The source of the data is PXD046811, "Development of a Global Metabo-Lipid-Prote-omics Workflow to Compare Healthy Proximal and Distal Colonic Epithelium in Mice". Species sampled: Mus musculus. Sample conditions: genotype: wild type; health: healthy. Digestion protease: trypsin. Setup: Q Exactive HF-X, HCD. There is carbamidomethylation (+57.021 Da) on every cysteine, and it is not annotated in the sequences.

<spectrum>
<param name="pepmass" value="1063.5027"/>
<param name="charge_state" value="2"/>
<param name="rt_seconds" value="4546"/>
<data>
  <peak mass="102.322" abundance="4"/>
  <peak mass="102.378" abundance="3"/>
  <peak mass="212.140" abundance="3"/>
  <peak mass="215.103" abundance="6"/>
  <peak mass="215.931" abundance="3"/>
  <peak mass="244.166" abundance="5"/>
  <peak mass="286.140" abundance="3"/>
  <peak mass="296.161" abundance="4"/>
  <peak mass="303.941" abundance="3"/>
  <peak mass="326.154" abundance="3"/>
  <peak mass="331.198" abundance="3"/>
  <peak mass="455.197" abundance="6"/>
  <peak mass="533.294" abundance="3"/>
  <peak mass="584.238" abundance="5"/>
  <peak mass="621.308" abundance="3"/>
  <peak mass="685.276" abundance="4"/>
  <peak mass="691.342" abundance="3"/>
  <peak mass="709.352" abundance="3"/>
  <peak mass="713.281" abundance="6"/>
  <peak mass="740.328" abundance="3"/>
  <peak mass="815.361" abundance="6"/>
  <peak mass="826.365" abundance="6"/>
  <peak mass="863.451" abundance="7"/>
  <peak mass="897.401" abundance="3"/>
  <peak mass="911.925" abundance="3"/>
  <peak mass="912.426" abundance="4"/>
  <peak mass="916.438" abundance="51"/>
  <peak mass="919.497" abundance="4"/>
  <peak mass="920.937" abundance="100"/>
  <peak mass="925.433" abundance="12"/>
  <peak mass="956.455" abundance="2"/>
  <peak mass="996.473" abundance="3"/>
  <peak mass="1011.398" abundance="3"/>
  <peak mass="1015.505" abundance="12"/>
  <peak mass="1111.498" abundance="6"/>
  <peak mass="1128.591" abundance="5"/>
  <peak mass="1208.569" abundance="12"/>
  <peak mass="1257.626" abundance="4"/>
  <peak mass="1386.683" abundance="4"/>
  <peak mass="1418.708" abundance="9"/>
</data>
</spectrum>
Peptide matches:
#1 DVAPPMEEEIVPGNDTTSPK	0.99
PTMs: none | Elemental formula: C90H144N22O35S | Theoretical neutral mass: 2124.9885 Da | Error: +1.1 ppm | Share of listed intensity explained: 71% | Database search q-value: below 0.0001 | Protein match: Microtubule-associated protein 4 (Map4, P27546) | Protein positions: 328-347 | Protein's organism: Mus musculus | Stretches of unproven order: D1-V2, P4-E7, P12-D15, P19-K20
Peak assignments:
920.937 → y17^2
916.438 → y9
1015.505 → y10
713.281 → PPMEEE internal
455.197 → PPME internal
215.103 → b2
1111.498 → b10
244.166 → y2
584.238 → PPMEE internal
1128.591 → y11
912.426 → y17-NH3^2
1386.683 → y13
1257.626 → y12
326.154 → PPM internal
740.328 → b7
331.198 → y3
286.140 → b3
911.925 → y17-H2O^2
533.294 → y5
956.455 → y18^2